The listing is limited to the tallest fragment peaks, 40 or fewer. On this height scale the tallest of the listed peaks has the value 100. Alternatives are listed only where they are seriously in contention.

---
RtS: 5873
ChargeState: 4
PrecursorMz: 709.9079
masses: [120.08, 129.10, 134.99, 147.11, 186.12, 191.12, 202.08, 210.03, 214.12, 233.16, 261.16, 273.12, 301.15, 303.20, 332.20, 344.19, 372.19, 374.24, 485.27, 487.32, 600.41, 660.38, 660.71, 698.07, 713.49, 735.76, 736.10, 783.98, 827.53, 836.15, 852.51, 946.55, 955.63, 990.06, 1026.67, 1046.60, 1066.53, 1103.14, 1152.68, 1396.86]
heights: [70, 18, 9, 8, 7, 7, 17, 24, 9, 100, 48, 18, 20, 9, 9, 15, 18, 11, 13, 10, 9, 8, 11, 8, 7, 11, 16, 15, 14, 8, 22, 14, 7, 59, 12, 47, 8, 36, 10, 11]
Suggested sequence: LFASNVLISGMHGLGAEIAKNLILAGVK
ID confidence: 99%
Other contenders: none found
Modifications: none; Share of listed intensity explained: 89%; Bond coverage: 19 of 27; Order not fixed by the main ion series: L1-F2, S4-N5, G10-M11, G13-L14, G15-I18, G26-V27
Interpreted peaks:
y1	147.11
y3	303.20
y4	374.24
y5	487.32
y6	600.41
y7	713.49
y8	827.53
y9	955.63
y10	1026.67
y14	1396.86
y16^2	783.98
y17^2	852.51
y19^2	946.55
y20^2	990.06
y20^3	660.38
y21^2	1046.60
y21^3	698.07
y22^2	1103.14
y22^3	735.76
y23^2	1152.68
b2	261.16
b3	332.20
y1-H2O	129.10
a2	233.16
internal NV-CO	186.12
internal SN	202.08
internal NV	214.12
internal ASN	273.12
internal SNV	301.15
internal ASNV	372.19
Imm-F	120.08
y20^3+i	660.71
y22^3+i	736.10

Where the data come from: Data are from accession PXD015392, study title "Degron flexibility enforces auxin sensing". organism=Arabidopsis thaliana. The sample was digested using trypsin. The instrument used was Q Exactive Plus.